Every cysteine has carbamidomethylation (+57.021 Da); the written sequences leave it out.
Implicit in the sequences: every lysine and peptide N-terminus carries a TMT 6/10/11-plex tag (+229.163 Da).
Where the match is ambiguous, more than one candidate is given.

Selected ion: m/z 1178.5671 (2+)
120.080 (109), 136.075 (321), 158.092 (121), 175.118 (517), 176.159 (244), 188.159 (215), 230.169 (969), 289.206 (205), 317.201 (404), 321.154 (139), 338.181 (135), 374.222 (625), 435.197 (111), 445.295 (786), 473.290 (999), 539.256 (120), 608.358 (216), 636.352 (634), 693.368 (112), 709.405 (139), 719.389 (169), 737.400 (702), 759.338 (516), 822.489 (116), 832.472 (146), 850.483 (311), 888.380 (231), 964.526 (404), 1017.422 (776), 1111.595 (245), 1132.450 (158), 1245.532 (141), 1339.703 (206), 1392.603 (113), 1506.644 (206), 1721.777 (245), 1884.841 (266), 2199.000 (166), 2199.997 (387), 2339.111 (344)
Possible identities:
1. SGVYTINFLDEEGYSNYR | 0.99
Monoisotopic mass: 2355.1222 Da
Explained intensity: 85%
Bonds covered: 15 of 17
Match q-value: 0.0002
Stretches of unproven order: G13-Y14, S15-N16
Labelled peaks:
120.080 109 imm(F)
136.075 321 imm(Y)
158.092 121 y(1)-NH3
175.118 517 y(1)
176.159 244 unassigned
188.159 215 unassigned
230.169 969 tag ion
289.206 205 a(1)
317.201 404 b(1)
321.154 139 y(2)-NH3
338.181 135 y(2)
374.222 625 b(2)
435.197 111 y(3)-NH3
445.295 786 a(3)
473.290 999 b(3)
539.256 120 y(4)
608.358 216 a(4)
636.352 634 b(4)
693.368 112 unassigned
709.405 139 a(5)
719.389 169 b(5)-H2O
737.400 702 b(5)
759.338 516 y(6)
822.489 116 a(6)
832.472 146 b(6)-H2O
850.483 311 b(6)
888.380 231 y(7)
964.526 404 b(7)
1017.422 776 y(8)
1111.595 245 b(8)
1132.450 158 y(9)
1245.532 141 y(10)
1339.703 206 b(10)
1392.603 113 y(11)
1506.644 206 y(12)
1721.777 245 unassigned
1884.841 266 unassigned
2199.000 166 unassigned
2199.997 387 unassigned
2339.111 344 unassigned

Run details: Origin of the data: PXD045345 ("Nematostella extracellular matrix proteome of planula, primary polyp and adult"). Sample species: Nematostella vectensis. Conditions of this sample: material: decellularized mesoglea (extracellular matrix). The peptides come from proteins digested with trypsin. Acquired on Q Exactive.